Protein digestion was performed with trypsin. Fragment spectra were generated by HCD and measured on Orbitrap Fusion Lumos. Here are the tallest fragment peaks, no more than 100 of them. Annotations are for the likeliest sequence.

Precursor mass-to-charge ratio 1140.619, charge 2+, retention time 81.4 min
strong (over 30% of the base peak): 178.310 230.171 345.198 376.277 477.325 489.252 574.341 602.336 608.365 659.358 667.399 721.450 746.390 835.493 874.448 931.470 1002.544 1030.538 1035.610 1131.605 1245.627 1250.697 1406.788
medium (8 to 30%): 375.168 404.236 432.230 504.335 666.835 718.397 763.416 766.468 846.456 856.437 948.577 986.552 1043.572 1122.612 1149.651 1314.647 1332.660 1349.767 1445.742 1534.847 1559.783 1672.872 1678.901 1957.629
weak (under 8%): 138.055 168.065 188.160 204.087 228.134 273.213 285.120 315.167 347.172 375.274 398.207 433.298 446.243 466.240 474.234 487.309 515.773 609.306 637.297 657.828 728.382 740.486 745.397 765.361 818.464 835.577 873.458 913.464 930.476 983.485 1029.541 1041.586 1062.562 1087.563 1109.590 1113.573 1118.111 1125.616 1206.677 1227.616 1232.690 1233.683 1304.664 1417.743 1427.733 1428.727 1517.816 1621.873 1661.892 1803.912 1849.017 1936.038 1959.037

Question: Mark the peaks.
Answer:
y1 +K[TMT6plex]	376.277
y2 +T	477.325
y3 +M	608.365
y4 +L	721.450
y5 +N	835.493
y6 +I	948.577
y7 +S	1035.610
y8 +N	1149.651
y9 +T	1250.697
y10 +V	1349.767
y11 +G	1406.788
y12 +Q	1534.847
y13 +S	1621.873
y14 +G	1678.901
y16 +GI	1849.017
y17 +S	1936.038
b1 +[TMT6plex]-D	345.198
b2 +S	432.230
b3 +G	489.252
b4 +I	602.336
b5 +G	659.358
b6 +S	746.390
b7 +Q	874.448
b8 +G	931.470
b9 +V	1030.538
b11 +TN	1245.627
b12 +S	1332.660
b13 +I	1445.742
b14 +N	1559.783
b15 +L	1672.872
b16 +M	1803.912
y5-NH3	818.464
y9-H2O	1232.690
y9-NH3	1233.683
y12-NH3	1517.816
b6-H2O	728.382
b7-H2O	856.437
b8-H2O	913.464
b10-H2O	1113.573
b11-H2O	1227.616
b12-H2O	1314.647
b13-H2O	1427.733
b13-NH3	1428.727
a2	404.236
a4	574.341
a6	718.397
a7	846.456
a9	1002.544
a12	1304.664
a13	1417.743
int IN	228.134
int VTN	315.167
intact tag	230.171

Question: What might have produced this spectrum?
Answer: [TMT6plex]-DSGIGSQGVTNSINLMTK[TMT6plex] (prob. 0.99)

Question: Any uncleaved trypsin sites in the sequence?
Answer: No, none.

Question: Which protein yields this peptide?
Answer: NADP-dependent glyceraldehyde-3-phosphate dehydrogenase (ALDH11A3, Q1WIQ6), residues 463 to 480; it is shared, with other genes numbering 2.